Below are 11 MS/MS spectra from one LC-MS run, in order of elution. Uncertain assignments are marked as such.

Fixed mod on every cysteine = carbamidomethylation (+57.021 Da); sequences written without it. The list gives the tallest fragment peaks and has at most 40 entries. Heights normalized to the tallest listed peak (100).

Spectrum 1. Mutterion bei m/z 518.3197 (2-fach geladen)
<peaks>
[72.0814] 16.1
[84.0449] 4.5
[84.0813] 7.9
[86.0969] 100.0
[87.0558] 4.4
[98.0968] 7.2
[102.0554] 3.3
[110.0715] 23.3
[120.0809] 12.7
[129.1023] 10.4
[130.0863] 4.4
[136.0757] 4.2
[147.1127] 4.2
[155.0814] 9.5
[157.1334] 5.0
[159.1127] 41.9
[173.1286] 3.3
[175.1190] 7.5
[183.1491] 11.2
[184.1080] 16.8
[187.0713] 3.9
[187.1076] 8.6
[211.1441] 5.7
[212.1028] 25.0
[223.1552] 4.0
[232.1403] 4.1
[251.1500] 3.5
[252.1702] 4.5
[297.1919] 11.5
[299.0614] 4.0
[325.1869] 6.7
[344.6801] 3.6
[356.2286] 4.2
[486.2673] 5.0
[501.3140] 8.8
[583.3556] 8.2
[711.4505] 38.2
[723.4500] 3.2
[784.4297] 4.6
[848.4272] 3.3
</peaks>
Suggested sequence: no peptide assigned

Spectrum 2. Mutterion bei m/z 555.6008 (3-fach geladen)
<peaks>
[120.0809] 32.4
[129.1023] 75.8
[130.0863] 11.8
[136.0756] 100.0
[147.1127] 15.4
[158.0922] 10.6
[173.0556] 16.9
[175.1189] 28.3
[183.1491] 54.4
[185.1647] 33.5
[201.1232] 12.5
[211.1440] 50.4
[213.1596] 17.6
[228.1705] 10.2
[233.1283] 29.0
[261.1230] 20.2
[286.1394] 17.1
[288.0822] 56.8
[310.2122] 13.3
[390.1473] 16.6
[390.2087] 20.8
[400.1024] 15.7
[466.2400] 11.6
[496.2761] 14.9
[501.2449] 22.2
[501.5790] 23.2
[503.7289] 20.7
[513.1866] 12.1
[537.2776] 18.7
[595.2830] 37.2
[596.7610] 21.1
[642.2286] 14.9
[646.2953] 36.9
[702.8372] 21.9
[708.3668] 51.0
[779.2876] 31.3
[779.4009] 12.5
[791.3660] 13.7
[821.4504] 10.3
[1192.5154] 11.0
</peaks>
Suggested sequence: unassigned

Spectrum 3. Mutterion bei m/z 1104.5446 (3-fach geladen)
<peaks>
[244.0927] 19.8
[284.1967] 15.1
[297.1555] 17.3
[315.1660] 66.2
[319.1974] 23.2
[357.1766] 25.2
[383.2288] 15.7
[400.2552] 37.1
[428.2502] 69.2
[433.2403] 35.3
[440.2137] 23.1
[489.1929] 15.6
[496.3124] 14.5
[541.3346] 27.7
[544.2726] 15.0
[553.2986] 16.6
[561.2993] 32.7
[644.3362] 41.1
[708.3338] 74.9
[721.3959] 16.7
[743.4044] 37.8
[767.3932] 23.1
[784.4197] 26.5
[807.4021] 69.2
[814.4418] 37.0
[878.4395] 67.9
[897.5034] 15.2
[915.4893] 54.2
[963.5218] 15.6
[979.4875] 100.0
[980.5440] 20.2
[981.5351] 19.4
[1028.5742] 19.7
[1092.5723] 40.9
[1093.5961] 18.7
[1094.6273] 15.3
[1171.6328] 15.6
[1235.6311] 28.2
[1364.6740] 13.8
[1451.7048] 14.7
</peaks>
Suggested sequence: no reliable match

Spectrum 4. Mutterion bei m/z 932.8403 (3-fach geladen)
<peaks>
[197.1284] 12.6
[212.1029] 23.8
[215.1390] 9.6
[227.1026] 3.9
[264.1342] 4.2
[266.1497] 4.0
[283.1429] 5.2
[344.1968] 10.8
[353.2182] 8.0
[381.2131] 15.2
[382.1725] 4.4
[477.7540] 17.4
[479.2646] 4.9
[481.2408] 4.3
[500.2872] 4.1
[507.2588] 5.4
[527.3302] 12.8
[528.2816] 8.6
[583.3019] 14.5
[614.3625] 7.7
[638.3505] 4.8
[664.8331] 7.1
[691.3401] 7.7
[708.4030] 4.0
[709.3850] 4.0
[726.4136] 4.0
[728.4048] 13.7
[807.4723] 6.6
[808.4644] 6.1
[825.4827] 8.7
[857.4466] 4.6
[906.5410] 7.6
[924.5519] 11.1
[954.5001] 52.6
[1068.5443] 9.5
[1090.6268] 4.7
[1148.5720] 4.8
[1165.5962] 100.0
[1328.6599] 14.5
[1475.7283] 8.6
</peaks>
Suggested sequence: no confident match

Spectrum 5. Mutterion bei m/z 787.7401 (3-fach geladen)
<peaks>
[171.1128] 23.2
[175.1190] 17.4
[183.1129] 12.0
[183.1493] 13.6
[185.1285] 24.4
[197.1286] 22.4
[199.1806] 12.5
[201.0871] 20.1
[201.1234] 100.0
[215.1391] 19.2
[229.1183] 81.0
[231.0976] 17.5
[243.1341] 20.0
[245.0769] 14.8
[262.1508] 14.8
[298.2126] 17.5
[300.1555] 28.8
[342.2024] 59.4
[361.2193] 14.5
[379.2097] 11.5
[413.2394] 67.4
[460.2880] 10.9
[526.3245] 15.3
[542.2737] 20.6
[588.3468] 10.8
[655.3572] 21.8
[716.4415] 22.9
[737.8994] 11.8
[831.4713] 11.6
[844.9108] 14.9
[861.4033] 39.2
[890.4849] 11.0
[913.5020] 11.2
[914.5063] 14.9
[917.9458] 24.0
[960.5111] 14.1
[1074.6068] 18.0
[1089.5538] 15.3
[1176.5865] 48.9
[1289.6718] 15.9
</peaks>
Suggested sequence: none found
A peptide near this m/z would explain some peaks: DIIAILGMDELSEEDKQVVSR, 3+, precursor 787.41. Ions: y1 175.1190, b2 229.1183, y2 262.1508, b3 342.2024, y3 361.2193, b4 413.2394, y4 460.2880, b5 526.3245, y5 588.3468, y6 716.4415, y7 831.4713, y8 960.5111, y9 1089.5538, y10 1176.5865, y11 1289.6718

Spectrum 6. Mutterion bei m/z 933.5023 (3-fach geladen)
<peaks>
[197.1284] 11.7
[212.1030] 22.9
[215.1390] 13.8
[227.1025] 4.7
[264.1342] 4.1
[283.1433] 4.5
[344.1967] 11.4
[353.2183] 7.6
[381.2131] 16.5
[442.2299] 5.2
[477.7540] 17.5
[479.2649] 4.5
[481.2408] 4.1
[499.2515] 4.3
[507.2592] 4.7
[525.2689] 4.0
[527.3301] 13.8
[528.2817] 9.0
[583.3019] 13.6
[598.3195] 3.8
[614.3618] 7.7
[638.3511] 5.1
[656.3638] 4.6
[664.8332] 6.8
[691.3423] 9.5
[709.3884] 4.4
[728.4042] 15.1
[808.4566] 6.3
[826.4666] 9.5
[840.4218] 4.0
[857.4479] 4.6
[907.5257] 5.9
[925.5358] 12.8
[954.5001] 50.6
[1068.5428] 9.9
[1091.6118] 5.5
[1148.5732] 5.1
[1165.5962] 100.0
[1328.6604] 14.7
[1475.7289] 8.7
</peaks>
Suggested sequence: no peptide assigned

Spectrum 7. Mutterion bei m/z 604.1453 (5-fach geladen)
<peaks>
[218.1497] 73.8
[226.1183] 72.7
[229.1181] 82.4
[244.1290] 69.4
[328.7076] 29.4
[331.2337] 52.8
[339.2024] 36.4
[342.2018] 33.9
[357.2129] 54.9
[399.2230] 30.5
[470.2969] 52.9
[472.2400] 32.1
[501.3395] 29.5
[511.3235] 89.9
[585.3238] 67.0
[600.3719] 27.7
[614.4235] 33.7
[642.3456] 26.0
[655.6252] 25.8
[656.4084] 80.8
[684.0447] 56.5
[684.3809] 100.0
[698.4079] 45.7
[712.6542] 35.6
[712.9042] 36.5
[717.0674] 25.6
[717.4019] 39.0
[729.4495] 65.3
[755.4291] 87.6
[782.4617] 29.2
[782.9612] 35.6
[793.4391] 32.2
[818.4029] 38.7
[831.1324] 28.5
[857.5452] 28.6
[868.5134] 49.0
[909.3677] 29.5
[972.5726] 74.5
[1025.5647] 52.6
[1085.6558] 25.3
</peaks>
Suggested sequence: no confident match

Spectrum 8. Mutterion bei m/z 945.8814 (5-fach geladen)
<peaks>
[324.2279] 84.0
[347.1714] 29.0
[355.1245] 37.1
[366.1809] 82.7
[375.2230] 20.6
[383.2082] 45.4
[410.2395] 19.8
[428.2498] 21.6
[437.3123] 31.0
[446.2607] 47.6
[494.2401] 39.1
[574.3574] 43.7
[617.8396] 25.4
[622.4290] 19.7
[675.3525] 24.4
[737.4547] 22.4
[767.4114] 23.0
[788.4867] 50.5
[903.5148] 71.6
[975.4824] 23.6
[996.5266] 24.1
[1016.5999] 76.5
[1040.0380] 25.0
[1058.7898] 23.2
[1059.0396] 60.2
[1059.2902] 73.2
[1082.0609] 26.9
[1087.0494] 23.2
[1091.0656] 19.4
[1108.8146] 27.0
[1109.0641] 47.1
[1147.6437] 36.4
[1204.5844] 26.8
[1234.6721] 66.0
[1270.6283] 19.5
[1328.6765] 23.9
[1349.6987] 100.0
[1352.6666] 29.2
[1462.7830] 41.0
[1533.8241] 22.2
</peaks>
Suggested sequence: none found

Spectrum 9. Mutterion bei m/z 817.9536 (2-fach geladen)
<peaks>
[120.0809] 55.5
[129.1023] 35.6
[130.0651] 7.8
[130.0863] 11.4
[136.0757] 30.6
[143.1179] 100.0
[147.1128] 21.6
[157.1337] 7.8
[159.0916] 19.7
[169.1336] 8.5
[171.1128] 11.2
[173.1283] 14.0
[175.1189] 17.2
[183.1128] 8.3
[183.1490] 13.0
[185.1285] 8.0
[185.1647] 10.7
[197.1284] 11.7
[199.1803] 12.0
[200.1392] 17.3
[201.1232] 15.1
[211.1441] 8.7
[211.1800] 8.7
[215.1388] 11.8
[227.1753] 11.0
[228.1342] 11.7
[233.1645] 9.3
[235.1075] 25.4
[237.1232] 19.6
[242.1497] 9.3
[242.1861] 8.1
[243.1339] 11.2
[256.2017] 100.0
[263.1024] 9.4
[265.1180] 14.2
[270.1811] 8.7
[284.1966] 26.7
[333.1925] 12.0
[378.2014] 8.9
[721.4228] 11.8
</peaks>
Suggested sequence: no peptide assigned

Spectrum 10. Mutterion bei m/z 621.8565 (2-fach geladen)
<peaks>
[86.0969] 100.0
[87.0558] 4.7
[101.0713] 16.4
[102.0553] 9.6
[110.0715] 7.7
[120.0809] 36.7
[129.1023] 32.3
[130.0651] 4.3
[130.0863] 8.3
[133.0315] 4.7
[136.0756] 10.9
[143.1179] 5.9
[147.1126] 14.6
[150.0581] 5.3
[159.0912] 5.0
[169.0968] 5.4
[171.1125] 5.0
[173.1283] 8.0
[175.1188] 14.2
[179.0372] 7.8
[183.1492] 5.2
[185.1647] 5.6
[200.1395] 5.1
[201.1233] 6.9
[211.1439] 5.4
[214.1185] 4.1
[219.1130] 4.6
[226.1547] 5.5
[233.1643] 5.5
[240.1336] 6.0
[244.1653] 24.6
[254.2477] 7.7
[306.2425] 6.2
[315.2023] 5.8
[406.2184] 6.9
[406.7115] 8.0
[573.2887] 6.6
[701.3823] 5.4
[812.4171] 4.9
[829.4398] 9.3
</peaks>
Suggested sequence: TAGIDAKQLTPK (0.60); else something unlisted (0.40)
Explained peaks:
<peaks>
[86.0969] 100.0 "imm(L/I)"
[87.0558] 4.7 "none"
[101.0713] 16.4 "imm(Q)"
[102.0553] 9.6 "none"
[110.0715] 7.7 "none"
[120.0809] 36.7 "none"
[129.1023] 32.3 "y1-H2O"
[130.0651] 4.3 "none"
[130.0863] 8.3 "y1-NH3"
[133.0315] 4.7 "none"
[136.0756] 10.9 "none"
[143.1179] 5.9 "none"
[147.1126] 14.6 "y1"
[150.0581] 5.3 "none"
[159.0912] 5.0 "none"
[169.0968] 5.4 "none"
[171.1125] 5.0 "none"
[173.1283] 8.0 "none"
[175.1188] 14.2 "none"
[179.0372] 7.8 "none"
[183.1492] 5.2 "none"
[185.1647] 5.6 "none"
[200.1395] 5.1 "none"
[201.1233] 6.9 "none"
[211.1439] 5.4 "none"
[214.1185] 4.1 "none"
[219.1130] 4.6 "none"
[226.1547] 5.5 "y2-H2O"
[233.1643] 5.5 "none"
[240.1336] 6.0 "none"
[244.1653] 24.6 "y2"
[254.2477] 7.7 "none"
[306.2425] 6.2 "none"
[315.2023] 5.8 "none"
[406.2184] 6.9 "none"
[406.7115] 8.0 "none"
[573.2887] 6.6 "none"
[701.3823] 5.4 "none"
[812.4171] 4.9 "none"
[829.4398] 9.3 "none"
</peaks>

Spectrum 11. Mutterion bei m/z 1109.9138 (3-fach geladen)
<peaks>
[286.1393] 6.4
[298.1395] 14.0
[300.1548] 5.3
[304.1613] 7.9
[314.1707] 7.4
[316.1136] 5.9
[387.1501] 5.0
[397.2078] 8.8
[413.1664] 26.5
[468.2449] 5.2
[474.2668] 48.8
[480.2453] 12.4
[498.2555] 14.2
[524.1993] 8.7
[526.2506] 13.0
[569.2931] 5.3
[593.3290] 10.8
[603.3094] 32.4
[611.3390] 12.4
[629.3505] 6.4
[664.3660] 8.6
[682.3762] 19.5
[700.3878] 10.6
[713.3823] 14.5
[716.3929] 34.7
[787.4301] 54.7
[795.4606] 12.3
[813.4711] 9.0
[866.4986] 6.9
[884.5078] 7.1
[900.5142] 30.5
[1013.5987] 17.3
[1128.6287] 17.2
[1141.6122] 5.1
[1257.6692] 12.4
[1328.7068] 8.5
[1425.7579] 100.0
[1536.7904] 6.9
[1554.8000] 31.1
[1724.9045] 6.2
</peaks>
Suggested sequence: unknown

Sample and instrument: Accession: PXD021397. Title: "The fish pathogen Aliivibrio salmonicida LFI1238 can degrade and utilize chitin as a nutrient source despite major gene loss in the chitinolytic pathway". Sample from Aliivibrio salmonicida LFI1238. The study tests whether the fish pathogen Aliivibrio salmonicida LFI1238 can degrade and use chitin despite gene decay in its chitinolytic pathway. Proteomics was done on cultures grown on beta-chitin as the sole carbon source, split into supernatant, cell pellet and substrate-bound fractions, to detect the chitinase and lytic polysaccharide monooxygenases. Cultures in minimal medium with 1% beta-chitin harvested at mid-exponential phase; supernatant, pellet and chitin-bound fractions; BugBuster lysis, TCA precipitation, short SDS-gel cleanup, in-gel trypsin digestion, C18 ZipTip; label-free LC-MS/MS on Q Exactive. Conditions of this sample: strain: LFI1238; medium: minimal medium with 1% beta-chitin as sole carbon source; time: mid-exponential phase. Digestion of the proteins employed trypsin. Mass spectrometer Q Exactive, fragmentation HCD.